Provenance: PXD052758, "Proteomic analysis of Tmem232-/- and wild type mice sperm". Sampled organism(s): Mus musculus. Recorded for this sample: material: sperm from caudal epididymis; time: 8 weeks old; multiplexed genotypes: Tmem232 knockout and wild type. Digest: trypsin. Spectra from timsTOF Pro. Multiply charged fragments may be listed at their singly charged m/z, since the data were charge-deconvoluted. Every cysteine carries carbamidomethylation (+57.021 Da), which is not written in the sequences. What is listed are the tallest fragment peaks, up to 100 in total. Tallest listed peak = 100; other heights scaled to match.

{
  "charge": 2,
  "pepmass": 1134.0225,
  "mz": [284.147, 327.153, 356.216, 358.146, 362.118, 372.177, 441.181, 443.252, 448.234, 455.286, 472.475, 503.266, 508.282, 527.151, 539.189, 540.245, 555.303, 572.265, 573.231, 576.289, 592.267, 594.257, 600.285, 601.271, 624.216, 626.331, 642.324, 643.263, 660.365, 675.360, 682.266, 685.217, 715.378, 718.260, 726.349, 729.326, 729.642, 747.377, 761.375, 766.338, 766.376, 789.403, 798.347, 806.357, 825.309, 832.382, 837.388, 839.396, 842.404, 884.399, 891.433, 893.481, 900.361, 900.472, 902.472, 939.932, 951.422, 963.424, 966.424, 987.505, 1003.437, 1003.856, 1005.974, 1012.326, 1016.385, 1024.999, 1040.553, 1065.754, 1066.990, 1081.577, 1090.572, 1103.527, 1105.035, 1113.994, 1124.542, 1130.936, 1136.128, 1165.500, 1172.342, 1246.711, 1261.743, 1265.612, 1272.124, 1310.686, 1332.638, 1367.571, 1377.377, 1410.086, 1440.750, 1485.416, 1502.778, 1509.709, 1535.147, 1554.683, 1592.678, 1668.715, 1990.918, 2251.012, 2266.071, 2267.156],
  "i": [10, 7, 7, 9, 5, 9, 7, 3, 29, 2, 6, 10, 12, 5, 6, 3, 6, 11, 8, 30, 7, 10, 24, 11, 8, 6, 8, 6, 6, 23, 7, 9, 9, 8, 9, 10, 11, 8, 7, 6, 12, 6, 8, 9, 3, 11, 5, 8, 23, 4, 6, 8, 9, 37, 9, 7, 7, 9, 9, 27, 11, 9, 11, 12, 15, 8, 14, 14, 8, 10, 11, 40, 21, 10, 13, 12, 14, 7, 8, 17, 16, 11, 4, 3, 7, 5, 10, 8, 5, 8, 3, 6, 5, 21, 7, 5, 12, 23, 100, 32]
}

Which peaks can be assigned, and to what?
900.472 = y_7, 576.289 = y_4, 448.234 = y_3, 987.505 = y_8, 600.285 = b_5, 675.360 = y_5, 842.404 = b_7, 1554.683 = y_12, 1990.918 = y_16-H2O, 1265.612 = y_10, 372.177 = b_3, 356.216 = int LLE, 939.932 = y_15-NH3^2, 1592.678 = b_13, 1165.500 = b_9, 1367.571 = b_11, 455.286 = int LDLL

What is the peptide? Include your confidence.
  EELDLLECYDSPQVQCLR - near certain